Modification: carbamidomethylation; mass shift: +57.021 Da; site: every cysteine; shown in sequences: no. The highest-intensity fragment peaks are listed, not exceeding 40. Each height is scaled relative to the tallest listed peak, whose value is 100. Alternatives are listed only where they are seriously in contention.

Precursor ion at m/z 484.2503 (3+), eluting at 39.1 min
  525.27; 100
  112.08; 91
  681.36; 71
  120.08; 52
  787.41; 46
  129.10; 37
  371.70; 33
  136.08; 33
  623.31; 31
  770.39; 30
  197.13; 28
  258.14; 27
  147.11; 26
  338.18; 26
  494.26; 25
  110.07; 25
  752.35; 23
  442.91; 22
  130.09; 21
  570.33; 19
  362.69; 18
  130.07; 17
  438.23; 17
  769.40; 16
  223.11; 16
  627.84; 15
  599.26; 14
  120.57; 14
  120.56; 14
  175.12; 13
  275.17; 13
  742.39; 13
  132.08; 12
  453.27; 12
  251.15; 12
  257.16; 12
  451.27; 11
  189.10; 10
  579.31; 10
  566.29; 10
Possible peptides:
  SIHLDGFK(fo)SYQK - 0.90
Modified residues: formylation on K8
Molecular formula: C66H99N17O20
Error: +2.6 ppm
Explained intensity: 55%
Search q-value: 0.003
Neutral mass: 1449.729 Da
Residues the ladder does not order: S1-H3
Identified fragments:
  525.27; 100 y4
  112.08; 91 n/a
  681.36; 71 y5
  120.08; 52 immonium F
  787.41; 46 n/a
  129.10; 37 y1-H2O
  371.70; 33 n/a
  136.08; 33 immonium Y
  623.31; 31 b6
  770.39; 30 b7
  197.13; 28 n/a
  258.14; 27 y2-NH3
  147.11; 26 y1
  338.18; 26 b3
  494.26; 25 n/a
  110.07; 25 immonium H
  752.35; 23 n/a
  442.91; 22 n/a
  130.09; 21 y1-NH3
  570.33; 19 n/a
  362.69; 18 n/a
  130.07; 17 n/a
  438.23; 17 y3
  769.40; 16 n/a
  223.11; 16 n/a
  627.84; 15 n/a
  599.26; 14 n/a
  120.57; 14 n/a
  120.56; 14 n/a
  175.12; 13 n/a
  275.17; 13 y2
  742.39; 13 a7
  132.08; 12 n/a
  453.27; 12 n/a
  251.15; 12 int IH
  257.16; 12 y2-H2O
  451.27; 11 b4
  189.10; 10 n/a
  579.31; 10 n/a
  566.29; 10 b5

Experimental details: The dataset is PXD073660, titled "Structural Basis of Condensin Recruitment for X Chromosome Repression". Sample species: Caenorhabditis elegans. Conditions of this sample: treatment: BS3 cross-linking; dose: 0.5 mM BS3; extract: in-gel trypsin digest of cross-linked bands. The digest was prepared with trypsin. What were the spectra measured on? Orbitrap Ascend.